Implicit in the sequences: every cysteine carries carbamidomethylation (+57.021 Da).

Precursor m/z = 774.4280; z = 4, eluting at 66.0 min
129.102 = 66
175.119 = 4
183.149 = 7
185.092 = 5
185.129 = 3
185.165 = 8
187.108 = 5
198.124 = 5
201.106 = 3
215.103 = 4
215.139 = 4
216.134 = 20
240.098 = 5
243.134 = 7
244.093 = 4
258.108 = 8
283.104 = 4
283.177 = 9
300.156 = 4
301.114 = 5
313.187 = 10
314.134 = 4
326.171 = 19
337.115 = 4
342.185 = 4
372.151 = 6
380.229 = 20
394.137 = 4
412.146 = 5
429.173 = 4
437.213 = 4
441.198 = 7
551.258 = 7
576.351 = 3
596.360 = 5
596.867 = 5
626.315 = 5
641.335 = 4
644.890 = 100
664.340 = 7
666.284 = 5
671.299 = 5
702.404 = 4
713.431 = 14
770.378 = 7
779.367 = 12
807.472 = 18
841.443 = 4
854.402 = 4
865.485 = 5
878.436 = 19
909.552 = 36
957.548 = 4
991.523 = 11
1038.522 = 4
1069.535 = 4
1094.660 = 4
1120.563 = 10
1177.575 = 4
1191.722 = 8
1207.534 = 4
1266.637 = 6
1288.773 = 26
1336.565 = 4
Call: SKPSKPSEPMLALDPIDPPGKPVPLNITR (confidence 0.90)
Modified residues: none
Calculated monoisotopic mass: 3093.6896 Da
Precursor error: -2.2 ppm
Intensity explained: 57%
Cleavages seen: 12 of 28
Protein's organism: Homo sapiens
Precursor neutral mass: 3093.683 Da
Ion assignments:
y1: 175.12
y6: 713.43
y8: 909.55
y10: 1094.66
y11: 1191.72
y11²⁺: 596.36
y12: 1288.77
y12²⁺: 644.89
y13²⁺: 702.40
y15²⁺: 807.47
b2: 216.13
b3: 313.19
b8: 841.44
b10: 1069.54
b2-H2O: 198.12
int(PS): 185.09
int(LA): 185.13
int(IT): 215.14
int(PGK): 283.18
int(ALD): 300.16
int(PSE): 314.13
int(LDP): 326.17
int(PML): 342.19
int(PPGK): 380.23
int(DPID): 441.20
int(PPGKPV): 576.35
int(PSKPSE): 626.32
int(PMLALD): 641.34
y11²⁺ isotope: 596.87

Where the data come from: Organism(s): Homo sapiens. Sample details: clinical group: histologically normal; time: adult; material: heart; extract: SDS-PAGE gel protein fractionation; method: gel fractionation, LTQ Orbitrap Elite; fraction: 10. Digestion: trypsin. Acquired with HCD fragmentation.